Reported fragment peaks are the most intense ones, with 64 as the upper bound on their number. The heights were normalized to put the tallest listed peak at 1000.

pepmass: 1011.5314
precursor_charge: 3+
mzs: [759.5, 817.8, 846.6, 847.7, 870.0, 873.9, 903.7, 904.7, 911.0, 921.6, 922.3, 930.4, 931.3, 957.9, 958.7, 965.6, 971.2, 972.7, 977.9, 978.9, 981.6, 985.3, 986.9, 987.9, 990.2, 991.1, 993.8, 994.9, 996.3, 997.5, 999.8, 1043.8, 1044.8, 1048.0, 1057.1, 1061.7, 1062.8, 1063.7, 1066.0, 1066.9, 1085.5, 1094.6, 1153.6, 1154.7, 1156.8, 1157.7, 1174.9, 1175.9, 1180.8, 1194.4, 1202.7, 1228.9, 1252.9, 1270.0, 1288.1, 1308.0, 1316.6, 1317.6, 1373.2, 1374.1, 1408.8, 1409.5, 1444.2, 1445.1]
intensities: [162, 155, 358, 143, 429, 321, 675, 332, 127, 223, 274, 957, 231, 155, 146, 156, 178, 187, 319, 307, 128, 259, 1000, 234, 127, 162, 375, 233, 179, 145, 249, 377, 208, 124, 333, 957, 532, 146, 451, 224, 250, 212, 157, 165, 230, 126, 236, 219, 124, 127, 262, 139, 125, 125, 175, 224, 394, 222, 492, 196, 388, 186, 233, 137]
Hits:
1. GAYILSDNSSGNKPDLILIGTGSEVEIAAK 0.90
Molecular formula: C132H218N34O47; Theoretical neutral mass: 3031.5714 Da; Matched intensity: 42%; Cleavages seen: 8 of 29; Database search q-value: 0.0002; Observed mass: 3031.572 Da
Marked peaks:
mz,ion
759.5,y7
846.6,y8
903.7,y9
1061.7,y11
1174.9,y12
1288.1,y13
921.6,b9
873.9,b17^2+
930.4,b18^2+
986.9,b19^2+
1066.0,b21^2+
1316.6,b26^2+
1444.2,b29^2+ or y28-H2O^2+
847.7,y8 iso1
904.7,y9 iso1
1062.8,y11 iso1
1175.9,y12 iso1

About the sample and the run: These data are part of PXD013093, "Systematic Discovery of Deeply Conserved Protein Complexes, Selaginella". Sample: Selaginella moellendorffii. Conditions of this sample: run type: fraction series; material: green tissue; extract: native protein extract, size exclusion chromatography; fraction: SEC fraction 05. Protease used: trypsin. The measurements were made on Orbitrap Fusion Lumos. Fragment tolerance: 0.5 m/z.